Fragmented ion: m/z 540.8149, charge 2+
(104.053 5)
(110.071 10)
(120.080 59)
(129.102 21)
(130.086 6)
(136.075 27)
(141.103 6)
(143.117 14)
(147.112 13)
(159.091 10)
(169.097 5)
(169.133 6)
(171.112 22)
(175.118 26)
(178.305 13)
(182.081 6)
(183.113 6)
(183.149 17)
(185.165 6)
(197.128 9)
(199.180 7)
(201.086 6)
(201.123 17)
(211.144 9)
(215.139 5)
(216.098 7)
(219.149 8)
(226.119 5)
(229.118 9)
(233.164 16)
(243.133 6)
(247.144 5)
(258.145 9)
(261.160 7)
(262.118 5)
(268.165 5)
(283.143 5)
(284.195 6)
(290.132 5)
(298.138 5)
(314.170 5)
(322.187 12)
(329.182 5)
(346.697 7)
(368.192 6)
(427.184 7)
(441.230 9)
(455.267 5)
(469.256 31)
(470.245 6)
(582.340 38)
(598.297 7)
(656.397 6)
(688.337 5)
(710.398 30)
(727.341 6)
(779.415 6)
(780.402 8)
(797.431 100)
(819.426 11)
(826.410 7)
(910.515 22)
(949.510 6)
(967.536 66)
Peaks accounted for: y1 175.118; y2 322.187; y3 469.256; y4 582.340; y5 710.398; y6 797.431; y7 910.515; y8 967.536; b2 171.112; b3 284.195; y6-H2O 779.415; y6-NH3 780.402; a2 143.117; internal LS-H2O 183.113; internal LS 201.123; internal SQ 216.098; internal IF-CO 233.164; internal GLS 258.145; internal IF 261.160; internal LSQ 329.182; immonium F 120.080
Putative IDs:
- LGLSQIFFR - almost certain
Calculated monoisotopic mass: 1079.6128 Da; Mass error: +2.3 ppm; Explained intensity: 60%; Backbone bonds with an ion: 8 of 8; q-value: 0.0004; Measured neutral mass: 1079.615 Da; Order not fixed by the main ion series: none

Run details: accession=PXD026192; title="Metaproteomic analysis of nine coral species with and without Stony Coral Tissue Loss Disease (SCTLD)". Conditions of this sample: organism: Meandrina meandrites; material: coral nubbin (tissue with skeleton). Proteins were proteolysed with trypsin. Spectrometer: Orbitrap Fusion Lumos.